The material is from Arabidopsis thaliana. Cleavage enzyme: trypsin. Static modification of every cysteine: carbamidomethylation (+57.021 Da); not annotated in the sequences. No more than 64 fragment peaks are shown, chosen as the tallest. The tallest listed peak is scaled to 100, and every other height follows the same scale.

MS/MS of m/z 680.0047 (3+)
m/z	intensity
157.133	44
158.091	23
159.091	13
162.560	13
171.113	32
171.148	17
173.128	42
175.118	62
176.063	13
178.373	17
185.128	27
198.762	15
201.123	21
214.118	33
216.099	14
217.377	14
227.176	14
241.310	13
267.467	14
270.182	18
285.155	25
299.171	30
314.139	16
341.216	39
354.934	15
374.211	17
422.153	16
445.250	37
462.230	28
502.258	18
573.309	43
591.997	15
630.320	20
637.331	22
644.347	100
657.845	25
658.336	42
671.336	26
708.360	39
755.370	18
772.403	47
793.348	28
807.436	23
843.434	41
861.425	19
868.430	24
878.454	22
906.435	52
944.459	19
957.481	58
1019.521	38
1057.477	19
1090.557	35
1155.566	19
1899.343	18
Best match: ALNYYEEVVNAQAQAQAR
Confidence: 0.99
PTMs: none
Elemental formula: C88H136N26O30
Calculated monoisotopic mass: 2036.9916 Da
Cleavages seen: 11 of 17
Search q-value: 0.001
Observed mass: 2036.992 Da
Assignments: y6+ (644.347), y1+ (175.118), y9+ (957.481), y7+ (772.403), a2+ (157.133), y5+ (573.309), y8+ (843.434), y4+ (445.250), b3+ (299.171), b4+ (462.230), b2+ (185.128), internal-VNA (285.155), y1-NH3+ (158.091), y15-H2O++ (861.425), y7-NH3+ (755.370), y3+ (374.211), internal-YEE (422.153)